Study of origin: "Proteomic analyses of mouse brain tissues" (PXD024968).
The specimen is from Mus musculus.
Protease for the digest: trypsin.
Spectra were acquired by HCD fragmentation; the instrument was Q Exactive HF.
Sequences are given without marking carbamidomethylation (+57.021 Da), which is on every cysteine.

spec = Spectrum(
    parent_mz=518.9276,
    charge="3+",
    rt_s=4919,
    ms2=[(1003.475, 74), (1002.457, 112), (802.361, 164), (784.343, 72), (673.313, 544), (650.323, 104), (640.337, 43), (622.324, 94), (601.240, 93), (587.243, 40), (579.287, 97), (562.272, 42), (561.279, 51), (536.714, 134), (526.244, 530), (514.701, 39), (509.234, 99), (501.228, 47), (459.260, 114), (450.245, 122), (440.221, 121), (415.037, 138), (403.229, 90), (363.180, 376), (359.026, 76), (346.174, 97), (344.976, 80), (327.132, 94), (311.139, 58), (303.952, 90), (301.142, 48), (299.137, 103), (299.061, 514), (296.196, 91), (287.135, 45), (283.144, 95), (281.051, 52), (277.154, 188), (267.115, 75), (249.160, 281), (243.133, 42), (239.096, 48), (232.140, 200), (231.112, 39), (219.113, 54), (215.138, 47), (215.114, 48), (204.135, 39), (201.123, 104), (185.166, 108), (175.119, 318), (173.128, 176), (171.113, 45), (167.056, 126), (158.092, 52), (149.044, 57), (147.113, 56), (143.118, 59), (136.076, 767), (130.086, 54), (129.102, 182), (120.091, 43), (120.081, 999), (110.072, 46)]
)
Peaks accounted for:
175.119	y1
232.140	y2
363.180	y3
526.244	y4
673.313	y5
802.361	y6
1002.457	y8
277.154	b2
440.221	b3
640.337	b5
158.092	y1-NH3
215.114	y2-NH3
784.343	y6-H2O
622.324	b5-H2O
249.160	a2
173.128	LS-CO internal
201.123	LS internal
215.138	LE-CO internal
243.133	LE internal
283.144	FY-CO internal
299.137	YY-CO internal
311.139	FY internal
327.132	YY internal
120.081	imm F
136.076	imm Y
Top hit: IYYLSLEFYMGR
Reliability: 99%
Alternatives: none in contention
Modifications: none | Molecular formula: C75H107N15O19S | Theoretical neutral mass: 1553.7588 Da | Precursor mass error: +1.4 ppm | Share of listed intensity explained: 62% | Cleavages seen: 10 of 11 | Neutral mass: 1553.761 Da | Order taken from the database: I1-Y2